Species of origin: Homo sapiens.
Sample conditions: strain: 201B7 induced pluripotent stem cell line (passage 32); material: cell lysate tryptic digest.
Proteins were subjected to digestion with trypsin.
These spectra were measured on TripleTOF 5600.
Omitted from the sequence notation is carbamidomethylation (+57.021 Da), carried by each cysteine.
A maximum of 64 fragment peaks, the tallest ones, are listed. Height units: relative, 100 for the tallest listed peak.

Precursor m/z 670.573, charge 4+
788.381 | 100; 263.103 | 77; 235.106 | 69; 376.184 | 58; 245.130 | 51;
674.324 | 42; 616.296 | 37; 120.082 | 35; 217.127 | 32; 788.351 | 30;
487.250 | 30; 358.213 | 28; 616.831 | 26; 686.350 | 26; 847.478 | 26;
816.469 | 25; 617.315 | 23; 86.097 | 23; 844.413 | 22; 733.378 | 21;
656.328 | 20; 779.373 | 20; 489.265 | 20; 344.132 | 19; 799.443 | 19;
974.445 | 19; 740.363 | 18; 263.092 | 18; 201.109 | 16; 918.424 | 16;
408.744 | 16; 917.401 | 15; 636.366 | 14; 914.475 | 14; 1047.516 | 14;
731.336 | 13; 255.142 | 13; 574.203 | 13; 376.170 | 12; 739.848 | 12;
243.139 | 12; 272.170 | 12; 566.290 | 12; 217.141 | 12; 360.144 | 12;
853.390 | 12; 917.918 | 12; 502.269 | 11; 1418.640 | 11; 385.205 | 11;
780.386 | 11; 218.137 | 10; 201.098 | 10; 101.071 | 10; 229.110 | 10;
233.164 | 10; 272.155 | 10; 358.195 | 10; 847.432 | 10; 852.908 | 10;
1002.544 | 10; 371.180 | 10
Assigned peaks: 272.170 = y2 +PR, 816.469 = y6, 408.744 = y6(2+), 1002.544 = y8 +AD, 566.290 = y9(2+) +E, 616.831 = y10(2+) +T, 674.324 = y11(2+) +D, 739.848 = y12(2+) +M, 788.381 = y13(2+) +P, 852.908 = y14(2+) +E, 1047.516 = y17(2+) +FLE, 263.103 = b2 +DF, 376.184 = b3 +L, 489.265 = b4 +L, 733.378 = b6 +PF, 255.142 = y2-NH3, 799.443 = y6-NH3, 914.475 = y7-NH3, 731.336 = y12-NH3(2+), 779.373 = y13-H2O(2+), 235.106 = a2, 358.213 = LPF internal, 487.250 = PFLE internal, 616.296 = PFLEE internal, 86.097 = imm. L/I, 101.071 = imm. Q, 120.082 = imm. F
Plausible peptides:
  DFLLPFLEEPMDTEADLQFRPR, probability 0.99
Elemental formula: C122H183N29O37S; Monoisotopic mass: 2678.3050 Da; Bonds covered: 14 of 21; Source protein: 26S proteasome non-ATPase regulatory subunit 3 (PSMD3, O43242); Precursor neutral mass: 2678.263 Da; Order not fixed by the main ion series: D1-F2, L7-E8, A15-D16, L17-R20, P21-R22